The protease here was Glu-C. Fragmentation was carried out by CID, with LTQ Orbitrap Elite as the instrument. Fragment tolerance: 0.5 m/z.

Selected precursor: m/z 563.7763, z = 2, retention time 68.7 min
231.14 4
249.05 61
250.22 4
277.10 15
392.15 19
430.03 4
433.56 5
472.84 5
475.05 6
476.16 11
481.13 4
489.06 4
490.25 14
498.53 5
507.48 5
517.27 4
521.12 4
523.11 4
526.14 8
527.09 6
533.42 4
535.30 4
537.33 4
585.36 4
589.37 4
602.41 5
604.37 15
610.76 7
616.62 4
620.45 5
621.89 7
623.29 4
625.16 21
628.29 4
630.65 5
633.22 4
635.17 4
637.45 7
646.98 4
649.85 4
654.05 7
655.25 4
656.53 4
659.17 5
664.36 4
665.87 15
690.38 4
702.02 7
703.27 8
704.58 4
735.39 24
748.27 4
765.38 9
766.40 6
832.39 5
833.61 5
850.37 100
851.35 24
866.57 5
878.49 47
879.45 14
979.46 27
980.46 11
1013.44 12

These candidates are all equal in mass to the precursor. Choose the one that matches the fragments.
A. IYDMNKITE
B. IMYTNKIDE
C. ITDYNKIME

A. Matched ions (b and y): 14 for A, 5 for B and 6 for C.

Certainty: near certain
Peak identities:
231.14,y2-H2O
249.05,y2
277.10,b2
392.15,b3
490.25,y4
523.11,b4
604.37,y5
735.39,y6
748.27,b6-NH3
765.38,b6
832.39,y7-H2O
850.37,y7
851.35,y7 13C
878.49,b7
879.45,b7 13C
979.46,b8
980.46,b8 13C
1013.44,y8